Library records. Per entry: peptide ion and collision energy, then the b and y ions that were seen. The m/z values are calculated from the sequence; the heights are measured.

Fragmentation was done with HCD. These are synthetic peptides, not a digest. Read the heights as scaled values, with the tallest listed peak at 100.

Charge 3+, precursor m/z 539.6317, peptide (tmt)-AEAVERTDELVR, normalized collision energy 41
175.12 [100] (y1)
274.19 [9] (y2)
301.21 [15] (b1)
387.27 [25] (y3)
430.25 [51] (b2)
443.25 [7] (b6++)
444.75 [12] (y7++)
493.78 [3] (b7++)
501.29 [84] (b3)
509.27 [1] (y8++)
516.31 [48] (y4)
551.29 [59] (b8++)
558.80 [2] (y9++)
594.32 [11] (y10++)
600.36 [39] (b4)
615.81 [63] (b9++)
631.34 [16] (y5)
658.84 [24] (y11++)
672.35 [21] (b10++)
729.40 [16] (b5)
732.39 [42] (y6)
1101.57 [3] (b8)
1230.62 [2] (b9)

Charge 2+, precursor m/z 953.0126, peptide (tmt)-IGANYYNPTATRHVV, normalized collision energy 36
343.25 [100] (b1)
354.21 [30] (y3)
400.28 [45] (b2)
471.31 [35] (b3)
585.36 [76] (b4)
682.40 [25] (y6)
748.42 [50] (b5)
776.41 [68] (b12++)
844.94 [44] (b13++)
880.50 [89] (y8)
894.47 [51] (b14++)
911.48 [33] (b6)
994.54 [32] (y9)
1025.53 [97] (b7)
1157.61 [40] (y10)
1434.71 [14] (y12)
1562.77 [71] (y14)

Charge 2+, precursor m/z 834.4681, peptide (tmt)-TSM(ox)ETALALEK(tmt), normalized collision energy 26
331.22 [47] (b1)
376.28 [100] (y1)
418.25 [19] (b2)
505.32 [50] (y2)
565.29 [10] (b3)
618.40 [50] (y3)
689.44 [63] (y4)
694.33 [25] (b4)
795.38 [15] (b5)
866.41 [29] (b6)
873.56 [37] (y6)
974.61 [40] (y7)
979.50 [26] (b7)
1050.53 [40] (b8)
1103.65 [14] (y8)
1163.62 [25] (b9)
1292.66 [33] (b10)
1337.72 [22] (y10)

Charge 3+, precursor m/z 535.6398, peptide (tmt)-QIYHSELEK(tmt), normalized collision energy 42
358.23 [66] (b1)
376.28 [60] (y1)
386.22 [22] (b4++)
429.74 [22] (b5++)
471.31 [100] (b2)
494.26 [8] (b6++)
505.32 [44] (y2)
618.40 [35] (y3)
634.38 [96] (b3)
747.45 [17] (y4)
771.44 [4] (b4)
834.48 [28] (y5)
971.54 [3] (y6)